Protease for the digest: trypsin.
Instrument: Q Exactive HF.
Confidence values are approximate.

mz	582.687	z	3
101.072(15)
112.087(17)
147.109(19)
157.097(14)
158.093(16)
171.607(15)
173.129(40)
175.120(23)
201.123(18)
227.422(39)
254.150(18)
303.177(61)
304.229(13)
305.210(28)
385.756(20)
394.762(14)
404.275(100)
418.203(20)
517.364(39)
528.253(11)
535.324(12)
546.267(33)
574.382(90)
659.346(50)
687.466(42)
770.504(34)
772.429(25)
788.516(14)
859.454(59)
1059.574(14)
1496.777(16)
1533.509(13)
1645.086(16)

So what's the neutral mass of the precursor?
1745.039 Da; that is (m/z − 1.00728) times 3.

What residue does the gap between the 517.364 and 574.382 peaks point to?
Taking the difference yields 57.018, in agreement with glycine (G), residue mass 57.021.

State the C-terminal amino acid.
R, that is, arginine.

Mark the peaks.
175.12: y1+ | 303.18: y3+ | 418.20: y4+ | 546.27: y5+ | 659.35: y6+ | 772.43: y7+ | 859.45: y8+ | 1059.57: y10+ | 404.28: b1+ | 517.36: b2+ | 574.38: b3+ | 687.47: b4+ | 788.52: b5+ | 158.09: y1-NH3+ | 528.25: y5-H2O+ | 770.50: b5-H2O+ | 173.13: int TV-CO | 201.12: int TV | 101.07: imm Q | 112.09: imm R-NH3 | 305.21: whole tag

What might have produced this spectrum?
#1 [iTRAQ8plex]-VLGLTVSLIQDAGR | 99%

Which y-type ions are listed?
y1, y3, y4, y5, y6, y7, y8 and y10.

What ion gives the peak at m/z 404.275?
It is b1+ at m/z 404.275: the first residue (V), charge 1+.

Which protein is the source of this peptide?
Peptidyl-tRNA hydrolase 2, mitochondrial (PTRH2, A0A452E2A9), residues 135 to 148.